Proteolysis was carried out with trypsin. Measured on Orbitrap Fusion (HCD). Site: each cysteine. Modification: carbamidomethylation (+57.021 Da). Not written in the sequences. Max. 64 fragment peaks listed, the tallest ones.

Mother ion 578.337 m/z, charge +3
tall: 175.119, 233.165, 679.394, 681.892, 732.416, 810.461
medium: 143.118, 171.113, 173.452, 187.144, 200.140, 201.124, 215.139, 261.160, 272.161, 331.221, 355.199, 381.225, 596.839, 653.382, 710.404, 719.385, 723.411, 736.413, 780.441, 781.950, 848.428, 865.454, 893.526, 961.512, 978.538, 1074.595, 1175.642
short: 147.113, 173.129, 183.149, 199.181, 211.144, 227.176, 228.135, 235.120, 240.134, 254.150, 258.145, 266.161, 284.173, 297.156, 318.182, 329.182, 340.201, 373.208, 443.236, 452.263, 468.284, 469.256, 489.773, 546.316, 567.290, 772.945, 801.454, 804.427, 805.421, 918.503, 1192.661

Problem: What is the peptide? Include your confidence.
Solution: LGVTGLTLIEYLERR - high

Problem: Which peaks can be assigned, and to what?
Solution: a2 (143.12) | b2 (171.11) | int VT-CO (173.13) | y1 (175.12) | int LT-CO (187.14) | int LI-CO (199.18) | int VT (201.12) | int LT (215.14) | int LI (227.18) | int GVT-H2O (240.13) | int TGL-H2O (254.15) | int GVT (258.15) | int TGL (272.16) | y2 (331.22) | int TGLT (373.21) | y3-NH3 (443.24) | y7^2+ (489.77) | y8^2+ (546.32) | y9^2+ (596.84) | y10^2+ (653.38) | y11^2+ (681.89) | y5-NH3 (719.39) | y12-H2O^2+ (723.41) | y12^2+ (732.42) | y5 (736.41) | y13-H2O^2+ (772.95) | y13^2+ (781.95) | y14-H2O^2+ (801.45) | y14^2+ (810.46) | y6-NH3 (848.43) | y6 (865.45) | y7-NH3 (961.51) | y7 (978.54) | y8-NH3 (1074.60) | y9-NH3 (1175.64) | y9 (1192.66)
Likely also present: LFITPIFFR/2 at m/z 577.34, with b2 (261.16) | y3 (469.26) | y5 (679.39) | y6 (780.44) | y7 (893.53)